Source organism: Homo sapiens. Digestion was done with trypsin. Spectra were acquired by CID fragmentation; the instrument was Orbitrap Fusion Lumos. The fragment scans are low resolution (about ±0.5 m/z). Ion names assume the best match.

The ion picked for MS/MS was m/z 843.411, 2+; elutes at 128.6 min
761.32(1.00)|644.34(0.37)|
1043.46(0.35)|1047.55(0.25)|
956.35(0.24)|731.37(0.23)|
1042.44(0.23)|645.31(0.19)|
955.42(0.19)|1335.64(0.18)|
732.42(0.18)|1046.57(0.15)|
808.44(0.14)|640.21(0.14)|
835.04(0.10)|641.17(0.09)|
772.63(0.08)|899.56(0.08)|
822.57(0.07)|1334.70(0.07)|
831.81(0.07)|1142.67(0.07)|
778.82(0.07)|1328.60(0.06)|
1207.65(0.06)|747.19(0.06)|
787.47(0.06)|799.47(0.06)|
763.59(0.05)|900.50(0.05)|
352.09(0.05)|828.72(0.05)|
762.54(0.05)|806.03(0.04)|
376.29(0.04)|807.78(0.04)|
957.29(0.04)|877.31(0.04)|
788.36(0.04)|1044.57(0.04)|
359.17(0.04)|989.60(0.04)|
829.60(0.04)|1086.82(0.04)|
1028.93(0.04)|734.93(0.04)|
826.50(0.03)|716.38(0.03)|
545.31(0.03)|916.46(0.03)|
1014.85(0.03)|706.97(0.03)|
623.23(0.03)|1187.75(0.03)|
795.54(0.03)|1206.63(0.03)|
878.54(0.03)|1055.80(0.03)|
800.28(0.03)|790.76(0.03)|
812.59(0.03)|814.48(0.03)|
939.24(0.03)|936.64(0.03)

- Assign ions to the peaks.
  644.34  b3
731.37  b4
1042.44  y8
645.31  b3 isotope
955.42  y7
1046.57  b7
640.21  y4
899.56  b6
1334.70  b9
900.50  b6 isotope
352.09  y2
359.17  b1
545.31  b2
623.23  y4-NH3
1206.63  b8

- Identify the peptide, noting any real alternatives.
  [TMT6plex]-EWVSPAFC[Carbamidomethyl]QWF
ID confidence: confident

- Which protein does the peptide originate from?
  Mast cell carboxypeptidase A (CPA3, P15088), residues 179 to 189.

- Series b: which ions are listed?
  b1, b2, b3, b4, b6, b7, b8 and b9.

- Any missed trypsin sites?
  None were missed.